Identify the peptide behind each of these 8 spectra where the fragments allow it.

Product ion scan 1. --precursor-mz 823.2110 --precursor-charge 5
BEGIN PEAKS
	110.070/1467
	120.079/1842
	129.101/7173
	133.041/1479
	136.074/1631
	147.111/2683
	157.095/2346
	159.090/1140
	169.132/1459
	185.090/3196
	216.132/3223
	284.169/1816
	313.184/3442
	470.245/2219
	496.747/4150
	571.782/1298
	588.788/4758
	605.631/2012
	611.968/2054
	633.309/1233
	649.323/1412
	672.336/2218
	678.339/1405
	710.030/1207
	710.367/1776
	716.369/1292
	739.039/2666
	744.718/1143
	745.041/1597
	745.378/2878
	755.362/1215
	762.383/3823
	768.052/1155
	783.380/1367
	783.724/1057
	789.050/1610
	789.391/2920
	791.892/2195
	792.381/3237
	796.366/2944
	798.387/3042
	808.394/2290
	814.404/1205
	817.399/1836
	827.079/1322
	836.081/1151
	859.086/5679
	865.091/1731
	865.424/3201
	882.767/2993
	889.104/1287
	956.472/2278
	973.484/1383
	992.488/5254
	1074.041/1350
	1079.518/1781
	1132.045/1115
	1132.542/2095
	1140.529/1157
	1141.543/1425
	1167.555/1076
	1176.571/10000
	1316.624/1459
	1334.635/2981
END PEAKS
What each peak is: 1176.571 (y9); 129.101 (y1-H2O); 992.488 (y7); 588.788 (y9++); 496.747 (y7++); 313.184 (b3); 216.132 (internal SK); 865.424 (b24+++ 13C); 185.090 (b2); 798.387 (b22+++); 1334.635 (y11); 796.366 (y5); 745.378 (b21+++ 13C); 147.111 (y1); 157.095 (b3++); 470.245 (y3); 284.169 (y2); 1079.518 (y8); 865.091 (b24+++); 136.074 (immonium Y); 745.041 (b21+++); 133.041 (immonium C(cam)); 110.070 (immonium H); 1316.624 (y11-H2O); 649.323 (b18+++); 678.339 (b19+++); 973.484 (b18++); 633.309 (y4); 836.081 (b23+++); 159.090 (immonium W)
What it could be:
1. PSKPLC[Carbamidomethyl]SVQGRPETGHTISLSC[Carbamidomethyl]LSALGTPSPVYYWHK isolated at M+1 | 50%
2. PSKPLC[Carbamidomethyl]SVQ[Deamidated]GRPETGHTISLSC[Carbamidomethyl]LSALGTPSPVYYWHK | 40%
Measured neutral mass: 4111.019 Da (M+1 peak)

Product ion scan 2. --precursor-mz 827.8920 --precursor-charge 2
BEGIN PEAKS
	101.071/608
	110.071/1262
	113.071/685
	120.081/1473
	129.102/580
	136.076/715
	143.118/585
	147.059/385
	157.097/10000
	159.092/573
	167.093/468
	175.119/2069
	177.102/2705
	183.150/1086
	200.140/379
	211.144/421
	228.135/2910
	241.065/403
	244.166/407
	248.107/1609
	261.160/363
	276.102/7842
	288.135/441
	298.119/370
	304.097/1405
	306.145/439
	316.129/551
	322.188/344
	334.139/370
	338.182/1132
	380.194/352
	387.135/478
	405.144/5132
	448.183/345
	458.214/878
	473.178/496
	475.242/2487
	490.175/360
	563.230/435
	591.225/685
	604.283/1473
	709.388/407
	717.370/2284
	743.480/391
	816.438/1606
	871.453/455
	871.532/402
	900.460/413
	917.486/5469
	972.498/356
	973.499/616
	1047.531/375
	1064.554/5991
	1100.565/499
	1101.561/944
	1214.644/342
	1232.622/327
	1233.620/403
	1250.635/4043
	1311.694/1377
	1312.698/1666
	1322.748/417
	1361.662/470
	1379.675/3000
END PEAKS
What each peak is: 276.102 (b2); 1064.554 (y8); 917.486 (y7); 405.144 (b3); 1250.635 (y9); 1379.675 (y10); 475.242 (y3); 717.370 (y5); 175.119 (y1); 248.107 (a2); 816.438 (y6); 120.081 (immonium F); 604.283 (y4); 110.071 (immonium H); 338.182 (y2); 458.214 (y3-NH3); 136.076 (immonium Y); 591.225 (b4); 159.092 (immonium W); 316.129 (internal EW); 387.135 (b3-H2O); 1361.662 (y10-H2O); 288.135 (internal EW-CO); 563.230 (a4); 900.460 (y7-NH3); 1233.620 (y9-H2O 13C); 1047.531 (y8-NH3); 298.119 (internal EW-H2O); 380.194 (internal LEH); 1232.622 (y9-H2O)
What it could be:
1. [Carbamyl]-TMEWFTVLEHYR | 99%
Molecular formula: C76H107N19O21S
Bonds covered: 10 of 11
Measured neutral mass: 1653.769 Da

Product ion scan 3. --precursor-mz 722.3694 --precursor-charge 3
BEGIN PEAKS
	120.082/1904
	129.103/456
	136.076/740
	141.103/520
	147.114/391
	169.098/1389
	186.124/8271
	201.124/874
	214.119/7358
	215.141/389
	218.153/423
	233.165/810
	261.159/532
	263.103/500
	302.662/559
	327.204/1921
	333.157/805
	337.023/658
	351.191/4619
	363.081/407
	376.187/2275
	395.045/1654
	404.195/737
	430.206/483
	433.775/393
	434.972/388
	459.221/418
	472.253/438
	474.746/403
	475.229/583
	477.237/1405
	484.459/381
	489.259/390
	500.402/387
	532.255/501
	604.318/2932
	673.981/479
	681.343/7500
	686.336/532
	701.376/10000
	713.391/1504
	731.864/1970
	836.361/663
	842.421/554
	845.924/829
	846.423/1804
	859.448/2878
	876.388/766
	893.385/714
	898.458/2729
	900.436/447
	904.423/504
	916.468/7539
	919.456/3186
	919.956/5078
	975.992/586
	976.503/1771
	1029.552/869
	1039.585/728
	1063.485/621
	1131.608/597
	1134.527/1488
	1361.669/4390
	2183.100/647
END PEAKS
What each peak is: 186.124 (a2); 681.343 (y13++); 214.119 (b2); 919.956 (y17++ 13C); 1361.669 (y13); 919.456 (y17++); 376.187 (internal IFD); 731.864 (y14++); 327.204 (b3); 120.082 (immonium F); 846.423 (y16++ 13C); 976.503 (y18++ 13C); 477.237 (internal FDIT); 201.124 (y2-NH3); 845.924 (y16++); 975.992 (y18++); 129.103 (y1-H2O); 218.153 (y2); 147.114 (y1)
What it could be:
1. NVIFDITPGDEAGKFEVNAK isolated at M+1 | 90%
Molecular formula: C97H150N24O32
Bonds covered: 7 of 19
Measured neutral mass: 2164.086 Da (M+1 peak)

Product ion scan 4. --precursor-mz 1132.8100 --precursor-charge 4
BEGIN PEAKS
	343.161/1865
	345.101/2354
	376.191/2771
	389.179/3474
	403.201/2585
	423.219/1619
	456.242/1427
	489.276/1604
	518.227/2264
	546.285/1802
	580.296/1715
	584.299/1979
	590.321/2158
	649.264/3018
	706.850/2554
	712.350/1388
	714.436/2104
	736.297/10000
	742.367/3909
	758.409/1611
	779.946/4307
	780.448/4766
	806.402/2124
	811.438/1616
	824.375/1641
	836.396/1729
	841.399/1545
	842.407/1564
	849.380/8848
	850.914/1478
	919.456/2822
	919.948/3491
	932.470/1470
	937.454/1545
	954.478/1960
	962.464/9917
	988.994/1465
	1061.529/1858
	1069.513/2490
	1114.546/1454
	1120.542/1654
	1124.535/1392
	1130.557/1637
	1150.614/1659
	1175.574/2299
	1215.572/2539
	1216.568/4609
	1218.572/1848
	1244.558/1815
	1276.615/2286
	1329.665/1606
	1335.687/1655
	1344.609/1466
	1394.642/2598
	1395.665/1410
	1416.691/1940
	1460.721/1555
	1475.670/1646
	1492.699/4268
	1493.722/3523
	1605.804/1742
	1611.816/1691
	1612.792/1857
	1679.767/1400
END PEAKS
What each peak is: 736.297 (y6); 962.464 (y8); 849.380 (y7); 1216.568 (b10); 1492.699 (y13); 649.264 (y5); 403.201 (y3); 1069.513 (b9); 1175.574 (y10); 1276.615 (y11); 518.227 (y4); 584.299 (b5); 954.478 (b8); 343.161 (b3); 1061.529 (y9); 1605.804 (y14); 1475.670 (y13-NH3); 824.375 (b7-NH3); 1329.665 (b11); 842.407 (b7 13C); 841.399 (b7); 937.454 (b8-NH3); 456.242 (b4); 712.350 (b6)
What it could be:
1. LDNLQQEIDFLTALYQAELSQMQTQISETNVILSMDNNR isolated at M+1 | 85%
Molecular formula: C193H312N52O69S2
Bonds covered: 20 of 38
Measured neutral mass: 4527.211 Da (M+1 peak)

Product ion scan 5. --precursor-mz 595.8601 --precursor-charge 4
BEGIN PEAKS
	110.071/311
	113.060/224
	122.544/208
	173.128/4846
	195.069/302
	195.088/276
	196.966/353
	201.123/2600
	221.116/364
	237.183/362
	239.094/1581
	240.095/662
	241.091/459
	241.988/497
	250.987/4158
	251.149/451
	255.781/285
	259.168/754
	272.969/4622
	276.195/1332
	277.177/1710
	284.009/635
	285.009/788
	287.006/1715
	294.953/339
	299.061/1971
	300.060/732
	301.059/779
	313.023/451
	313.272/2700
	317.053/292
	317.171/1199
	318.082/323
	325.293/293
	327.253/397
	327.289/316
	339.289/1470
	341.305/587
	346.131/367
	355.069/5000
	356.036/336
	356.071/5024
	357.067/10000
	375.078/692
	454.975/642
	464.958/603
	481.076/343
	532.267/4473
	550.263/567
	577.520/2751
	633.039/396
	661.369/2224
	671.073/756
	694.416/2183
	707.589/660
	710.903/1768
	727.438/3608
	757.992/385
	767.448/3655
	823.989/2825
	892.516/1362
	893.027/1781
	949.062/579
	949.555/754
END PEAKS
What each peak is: 173.128 (a2); 767.448 (y13++); 727.438 (y19+++); 823.989 (y14++); 201.123 (b2); 661.369 (y11++); 694.416 (y18+++); 710.903 (y12++); 892.516 (y15++); 949.062 (y16++); 633.039 (y16+++); 110.071 (immonium H)
What it could be:
1. SLVAILHLLVALSQYFRAPIR | 90%
Molecular formula: C113H186N30O26
Bonds covered: 8 of 20
Measured neutral mass: 2379.411 Da

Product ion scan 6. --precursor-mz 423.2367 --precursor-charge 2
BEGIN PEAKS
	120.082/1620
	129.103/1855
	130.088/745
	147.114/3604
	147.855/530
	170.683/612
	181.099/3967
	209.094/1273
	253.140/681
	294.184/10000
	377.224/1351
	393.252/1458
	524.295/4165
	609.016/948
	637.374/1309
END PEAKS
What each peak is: 294.184 (y2); 524.295 (y4); 181.099 (a2); 147.114 (y1); 129.103 (y1-H2O); 120.082 (immonium F); 393.252 (y3); 637.374 (y5); 209.094 (b2); 130.088 (y1-NH3)
What it could be:
1. [Gln->pyro-Glu]-QPIMVFK | 99%
Molecular formula: C41H64N8O9S
Bonds covered: 5 of 6
Measured neutral mass: 844.459 Da

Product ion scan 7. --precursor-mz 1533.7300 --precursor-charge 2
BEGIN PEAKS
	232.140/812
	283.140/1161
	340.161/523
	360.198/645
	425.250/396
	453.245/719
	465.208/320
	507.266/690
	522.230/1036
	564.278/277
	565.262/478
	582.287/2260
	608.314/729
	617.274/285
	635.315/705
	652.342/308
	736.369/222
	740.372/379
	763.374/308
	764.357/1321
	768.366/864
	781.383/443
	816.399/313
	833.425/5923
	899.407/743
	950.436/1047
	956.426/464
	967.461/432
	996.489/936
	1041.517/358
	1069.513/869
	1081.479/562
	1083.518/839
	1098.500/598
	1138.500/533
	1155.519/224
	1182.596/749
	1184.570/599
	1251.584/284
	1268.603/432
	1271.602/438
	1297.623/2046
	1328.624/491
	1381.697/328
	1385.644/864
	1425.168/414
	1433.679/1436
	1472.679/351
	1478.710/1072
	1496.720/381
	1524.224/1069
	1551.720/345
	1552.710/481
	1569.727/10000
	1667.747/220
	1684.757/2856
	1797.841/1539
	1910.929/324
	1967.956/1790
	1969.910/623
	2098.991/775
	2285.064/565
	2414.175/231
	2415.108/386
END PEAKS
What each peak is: 582.287 (internal PGQGLE); 764.357 (b8-NH3); 283.140 (internal PGQ); 1478.710 (b14-H2O); 950.436 (b9-NH3); 522.230 (b6-NH3); 232.140 (y2); 453.245 (internal PGQGL); 635.315 (b7-NH3); 507.266 (y4); 360.198 (y3); 1098.500 (b10); 1081.479 (b10-NH3); 1138.500 (b11-NH3); 340.161 (internal PGQG); 781.383 (b8); 1271.602 (b25-H2O++); 967.461 (b9); 1268.603 (b12); 1425.168 (y27-H2O++); 2415.108 (y22); 1496.720 (b14); 1041.517 (y20-H2O++); 1381.697 (b13); 465.208 (b5-NH3); 652.342 (b7); 763.374 (b8-H2O); 1251.584 (b12-NH3); 1155.519 (b11)
What it could be:
1. QAPGQGLEWMGIIN[Deamidated]PSGGSTSYAQKFQGR | 50%
2. QAPGQGLEWMGIINPSGGSTSYAQKFQGR isolated at M+1 | 35%
Measured neutral mass: 3065.445 Da

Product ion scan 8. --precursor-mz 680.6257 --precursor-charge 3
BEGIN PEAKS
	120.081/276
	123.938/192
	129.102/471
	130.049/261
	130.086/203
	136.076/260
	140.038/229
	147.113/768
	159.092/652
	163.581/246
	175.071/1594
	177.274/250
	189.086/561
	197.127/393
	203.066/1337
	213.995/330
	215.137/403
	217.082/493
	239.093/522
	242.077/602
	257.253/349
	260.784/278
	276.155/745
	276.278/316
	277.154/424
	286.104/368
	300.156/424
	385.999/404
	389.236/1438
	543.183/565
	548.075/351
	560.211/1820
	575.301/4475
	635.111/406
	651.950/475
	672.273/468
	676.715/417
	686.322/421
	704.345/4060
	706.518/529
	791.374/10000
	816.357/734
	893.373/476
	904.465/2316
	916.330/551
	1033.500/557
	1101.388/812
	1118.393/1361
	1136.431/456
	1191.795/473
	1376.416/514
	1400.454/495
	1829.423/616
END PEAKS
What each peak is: 791.374 (y7); 575.301 (y5); 704.345 (y6); 904.465 (y8); 560.211 (b5); 175.071 (a2); 389.236 (y3); 1118.393 (b11-H2O); 203.066 (b2); 147.113 (y1); 276.155 (y2); 159.092 (immonium W); 242.077 (b3-H2O); 543.183 (b5-NH3); 189.086 (internal TS); 1033.500 (y9); 217.082 (internal DT); 129.102 (y1-H2O); 1136.431 (b11); 300.156 (internal GEL); 686.322 (y6-H2O); 130.086 (y1-NH3)
What it could be:
1. DSGNWDTSGSELSEGELEK | 99%
Molecular formula: C83H126N22O38
Bonds covered: 10 of 18
Measured neutral mass: 2038.855 Da

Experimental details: This sample is of Homo sapiens origin. Protease: trypsin. Fragmentation mode: HCD.